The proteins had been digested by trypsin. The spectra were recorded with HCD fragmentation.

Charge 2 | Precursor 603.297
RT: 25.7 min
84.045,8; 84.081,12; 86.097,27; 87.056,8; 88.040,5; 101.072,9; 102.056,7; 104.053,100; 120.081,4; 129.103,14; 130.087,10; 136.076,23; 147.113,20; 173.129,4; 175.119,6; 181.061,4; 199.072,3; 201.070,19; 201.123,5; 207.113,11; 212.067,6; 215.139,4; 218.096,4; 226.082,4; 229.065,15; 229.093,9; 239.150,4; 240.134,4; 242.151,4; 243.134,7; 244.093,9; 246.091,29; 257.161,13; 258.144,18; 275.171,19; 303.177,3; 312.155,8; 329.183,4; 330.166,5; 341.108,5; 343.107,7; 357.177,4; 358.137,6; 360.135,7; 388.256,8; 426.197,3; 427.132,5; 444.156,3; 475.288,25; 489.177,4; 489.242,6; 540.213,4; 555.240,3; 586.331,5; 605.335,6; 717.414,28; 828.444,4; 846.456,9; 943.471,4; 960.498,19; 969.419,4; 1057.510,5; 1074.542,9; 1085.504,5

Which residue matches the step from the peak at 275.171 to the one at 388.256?
The distance between the peaks is 113.085, which fits the residue mass of leucine or isoleucine (L/I), 113.084.

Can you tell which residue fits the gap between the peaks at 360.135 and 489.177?
The gap comes to 129.042. The residue that fits is glutamate (E), residue mass 129.043.

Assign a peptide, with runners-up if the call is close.
MNNELESIQK
Certainty: 99%

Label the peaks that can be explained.
84.05: imm E-H2O
84.08: imm K-NH3
86.10: imm L/I
87.06: imm N
101.07: imm Q
102.06: imm E
104.05: imm M
129.10: y1-H2O+
130.09: y1-NH3+
147.11: y1+
173.13: internal SI-CO
201.12: internal SI
215.14: internal EL-CO
218.10: a2+
226.08: internal NE-H2O
229.07: b2-NH3+
229.09: internal NN
242.15: internal IQ
243.13: internal EL
244.09: internal NE
246.09: b2+
257.16: y2-H2O+
258.14: y2-NH3+
275.17: y2+
312.16: internal LES-H2O
329.18: internal SIQ
330.17: internal LES
343.11: b3-NH3+
357.18: internal NEL
358.14: internal NNE
360.14: b3+
388.26: y3+
475.29: y4+
489.18: b4+
717.41: y6+
828.44: y7-H2O+
846.46: y7+
943.47: y8-NH3+
960.50: y8+
1057.51: y9-NH3+
1074.54: y9+

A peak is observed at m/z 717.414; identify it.
mz=717.414; ion=y6+; description=the last 6 residues (LESIQK), charge 1+

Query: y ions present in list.
y1, y2, y3, y4, y6, y7, y8 and y9.